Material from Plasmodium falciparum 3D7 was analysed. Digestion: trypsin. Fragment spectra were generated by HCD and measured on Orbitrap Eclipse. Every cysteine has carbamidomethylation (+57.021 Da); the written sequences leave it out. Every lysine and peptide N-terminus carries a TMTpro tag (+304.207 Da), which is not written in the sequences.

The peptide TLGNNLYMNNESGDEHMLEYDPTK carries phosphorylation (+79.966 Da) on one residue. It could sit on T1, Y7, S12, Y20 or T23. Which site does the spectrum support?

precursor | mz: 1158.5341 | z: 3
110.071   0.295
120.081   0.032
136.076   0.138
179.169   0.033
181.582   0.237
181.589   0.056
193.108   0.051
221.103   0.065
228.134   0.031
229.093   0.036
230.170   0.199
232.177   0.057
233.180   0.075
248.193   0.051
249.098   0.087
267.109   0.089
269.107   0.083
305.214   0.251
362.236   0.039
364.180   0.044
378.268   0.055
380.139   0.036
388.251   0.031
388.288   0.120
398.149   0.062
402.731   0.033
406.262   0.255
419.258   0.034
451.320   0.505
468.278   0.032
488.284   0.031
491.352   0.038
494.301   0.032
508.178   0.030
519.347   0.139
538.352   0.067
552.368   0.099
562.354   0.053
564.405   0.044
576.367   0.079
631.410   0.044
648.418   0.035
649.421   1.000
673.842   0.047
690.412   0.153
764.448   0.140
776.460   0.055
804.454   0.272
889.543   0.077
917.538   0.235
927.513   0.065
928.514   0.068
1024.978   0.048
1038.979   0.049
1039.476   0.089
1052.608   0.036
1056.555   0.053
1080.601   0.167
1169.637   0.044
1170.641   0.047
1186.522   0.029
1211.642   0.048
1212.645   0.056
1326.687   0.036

The answer is S12, corresponding to TLGNNLYMNNES(+79.97)GDEHMLEYDPTK. Take b7 at 1080.601 and b8 at 1211.642: this evidence fits S12 and not Y7. The evidence from y5 at 927.513, y6 at 1056.555 and y7 at 1169.637 fits S12 and not Y20. S12, not T1, is consistent with b1 at 406.262, b5 at 804.454 and b6 at 917.538.

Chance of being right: 0.99
Assigned peaks: immonium H 110.071 | immonium Y 136.076 | int(NL) 228.134 | int(NN) 229.093 | int(EH-H2O) 249.098 | int(EH) 267.109 | int(HM) 269.107 | intact tag 305.214 | a1 378.268 | int(EHM-H2O) 380.139 | int(EHM) 398.149 | b1 406.262 | y1 451.320 | a2 491.352 | b2 519.347 | y2 552.368 | b3 576.367 | y3-H2O 631.410 | y3 649.421 | b4 690.412 | y4 764.448 | a5 776.460 | b5 804.454 | a6 889.543 | b6 917.538 | y5 927.513 | y5 isotope 928.514 | a7 1052.608 | y6 1056.555 | b7 1080.601 | y7 1169.637 | y7 isotope 1170.641 | b8 1211.642 | b8 isotope 1212.645